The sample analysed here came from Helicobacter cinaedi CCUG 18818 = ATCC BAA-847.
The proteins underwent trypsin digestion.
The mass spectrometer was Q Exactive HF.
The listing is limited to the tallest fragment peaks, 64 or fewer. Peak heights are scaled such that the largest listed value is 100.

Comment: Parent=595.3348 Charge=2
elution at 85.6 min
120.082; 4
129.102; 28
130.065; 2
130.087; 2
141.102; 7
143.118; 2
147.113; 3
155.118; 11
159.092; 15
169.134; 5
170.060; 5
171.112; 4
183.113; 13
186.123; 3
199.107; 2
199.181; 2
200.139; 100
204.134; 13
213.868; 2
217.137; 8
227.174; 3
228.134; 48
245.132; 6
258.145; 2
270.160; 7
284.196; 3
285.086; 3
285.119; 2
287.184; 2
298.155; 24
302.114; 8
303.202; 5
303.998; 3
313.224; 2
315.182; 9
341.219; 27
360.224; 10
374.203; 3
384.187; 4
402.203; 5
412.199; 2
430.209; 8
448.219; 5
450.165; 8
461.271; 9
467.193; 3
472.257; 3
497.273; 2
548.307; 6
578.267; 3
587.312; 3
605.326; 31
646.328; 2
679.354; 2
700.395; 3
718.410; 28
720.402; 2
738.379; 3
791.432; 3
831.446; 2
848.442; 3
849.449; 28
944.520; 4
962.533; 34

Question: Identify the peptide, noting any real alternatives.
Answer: NILMIGSTGVGK (99%)

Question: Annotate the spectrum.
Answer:
y1-18 129.102
y1-17 130.087
int(IG-28) 143.118
y1 147.113
int(IG) 171.112
y2-18 186.123
int(IL-28) 199.181
a2 200.139
y2 204.134
int(LM-28) 217.137
int(IL) 227.174
b2 228.134
int(LM) 245.132
int(IGS) 258.145
y3 303.202
a3 313.224
b3 341.219
y4 360.224
y5 461.271
b4 472.257
y6 548.307
y7-18 587.312
y7 605.326
y8-18 700.395
y8 718.410
y9-18 831.446
y9 849.449
y10-18 944.520
y10 962.533

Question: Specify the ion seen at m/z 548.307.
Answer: m/z 548.307 is labelled y6, which refers to the last 6 residues (STGVGK), charge 1+.

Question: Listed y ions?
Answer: y1, y2, y3, y4, y5, y6, y7, y8, y9 and y10.

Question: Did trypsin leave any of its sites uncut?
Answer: It has none.

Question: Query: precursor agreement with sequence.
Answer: Referenced to the computed m/z of 595.3341, the error is +1.2 ppm.